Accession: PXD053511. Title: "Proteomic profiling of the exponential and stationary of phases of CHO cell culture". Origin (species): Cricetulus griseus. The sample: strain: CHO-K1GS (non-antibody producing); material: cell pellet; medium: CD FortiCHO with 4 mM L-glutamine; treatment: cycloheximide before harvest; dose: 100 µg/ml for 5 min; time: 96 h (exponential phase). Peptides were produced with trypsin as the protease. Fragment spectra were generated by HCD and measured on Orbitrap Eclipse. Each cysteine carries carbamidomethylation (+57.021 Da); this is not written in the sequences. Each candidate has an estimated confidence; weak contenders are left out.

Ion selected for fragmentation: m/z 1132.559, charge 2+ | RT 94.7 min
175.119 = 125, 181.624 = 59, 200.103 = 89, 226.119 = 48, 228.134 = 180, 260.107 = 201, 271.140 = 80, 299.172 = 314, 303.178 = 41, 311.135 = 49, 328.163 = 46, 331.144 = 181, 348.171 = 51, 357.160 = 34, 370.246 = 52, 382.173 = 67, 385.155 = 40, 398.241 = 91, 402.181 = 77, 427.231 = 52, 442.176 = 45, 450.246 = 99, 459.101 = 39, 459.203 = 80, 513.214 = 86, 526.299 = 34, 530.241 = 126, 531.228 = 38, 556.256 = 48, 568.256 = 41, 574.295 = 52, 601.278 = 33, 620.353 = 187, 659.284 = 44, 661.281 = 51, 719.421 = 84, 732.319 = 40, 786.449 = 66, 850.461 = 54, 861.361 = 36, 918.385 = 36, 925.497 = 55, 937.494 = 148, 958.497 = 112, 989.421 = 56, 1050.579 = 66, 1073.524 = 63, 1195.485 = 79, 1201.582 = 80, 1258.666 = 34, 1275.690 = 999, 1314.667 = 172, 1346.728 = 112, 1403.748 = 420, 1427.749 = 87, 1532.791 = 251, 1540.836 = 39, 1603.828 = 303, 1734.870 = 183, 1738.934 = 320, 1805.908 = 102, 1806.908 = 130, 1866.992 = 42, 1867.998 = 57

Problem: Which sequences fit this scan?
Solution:
1) MQAQAMAEGAPQLSMVGLFQR, probability 99%

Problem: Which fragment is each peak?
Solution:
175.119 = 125 y1, 181.624 = 59 n/a, 200.103 = 89 int. QA, 226.119 = 48 int. PQ, 228.134 = 180 n/a, 260.107 = 201 b2, 271.140 = 80 int. AQA, 299.172 = 314 n/a, 303.178 = 41 y2, 311.135 = 49 n/a, 328.163 = 46 int. QAQ, 331.144 = 181 b3, 348.171 = 51 n/a, 357.160 = 34 n/a, 370.246 = 52 n/a, 382.173 = 67 n/a, 385.155 = 40 n/a, 398.241 = 91 n/a, 402.181 = 77 int. AQAM, 427.231 = 52 n/a, 442.176 = 45 b4-17, 450.246 = 99 y3, 459.101 = 39 n/a, 459.203 = 80 b4, 513.214 = 86 b5-17, 526.299 = 34 n/a, 530.241 = 126 b5, 531.228 = 38 n/a, 556.256 = 48 n/a, 568.256 = 41 n/a, 574.295 = 52 n/a, 601.278 = 33 n/a, 620.353 = 187 y5, 659.284 = 44 n/a, 661.281 = 51 b6, 719.421 = 84 y6, 732.319 = 40 b7, 786.449 = 66 n/a, 850.461 = 54 y7, 861.361 = 36 b8, 918.385 = 36 b9, 925.497 = 55 n/a, 937.494 = 148 y8, 958.497 = 112 n/a, 989.421 = 56 b10, 1050.579 = 66 y9, 1073.524 = 63 n/a, 1195.485 = 79 n/a, 1201.582 = 80 n/a, 1258.666 = 34 y11-17, 1275.690 = 999 y11, 1314.667 = 172 n/a, 1346.728 = 112 y12, 1403.748 = 420 y13, 1427.749 = 87 n/a, 1532.791 = 251 y14, 1540.836 = 39 n/a, 1603.828 = 303 y15, 1734.870 = 183 y16, 1738.934 = 320 n/a, 1805.908 = 102 y17, 1806.908 = 130 y17 M+1, 1866.992 = 42 n/a, 1867.998 = 57 n/a